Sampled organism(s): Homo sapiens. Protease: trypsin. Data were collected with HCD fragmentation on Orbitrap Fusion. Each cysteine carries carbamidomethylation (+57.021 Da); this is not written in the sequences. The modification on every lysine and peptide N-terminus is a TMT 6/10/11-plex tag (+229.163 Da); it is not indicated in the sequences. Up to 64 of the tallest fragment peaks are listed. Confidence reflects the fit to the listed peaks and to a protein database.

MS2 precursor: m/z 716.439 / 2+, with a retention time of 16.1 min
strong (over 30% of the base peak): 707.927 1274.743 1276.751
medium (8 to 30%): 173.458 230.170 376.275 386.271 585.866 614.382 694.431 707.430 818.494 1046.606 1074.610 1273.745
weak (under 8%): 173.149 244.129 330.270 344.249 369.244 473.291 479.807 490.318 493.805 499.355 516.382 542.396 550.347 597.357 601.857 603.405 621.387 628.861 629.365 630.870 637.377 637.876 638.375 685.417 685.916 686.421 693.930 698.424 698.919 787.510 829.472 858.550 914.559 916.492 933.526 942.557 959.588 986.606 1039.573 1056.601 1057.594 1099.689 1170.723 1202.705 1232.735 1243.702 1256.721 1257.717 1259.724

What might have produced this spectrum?
RIDTNLNK
Confidence: high
Runners-up: none close

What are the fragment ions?
230.170 whole tag | 376.275 y1 | 386.271 b1 | 473.291 y2-NH3 | 490.318 y2 | 499.355 b2 | 597.357 b3-NH3 | 603.405 y3 | 614.382 b3 | 707.430 prec-H2O++ | 707.927 prec-NH3++ | 818.494 y5 | 829.472 b5 | 914.559 a6 | 916.492 y6-NH3 | 933.526 y6 | 942.557 b6 | 1039.573 b7-NH3 | 1046.606 y7 | 1056.601 b7

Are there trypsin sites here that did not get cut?
1; cleavage was missed after R1.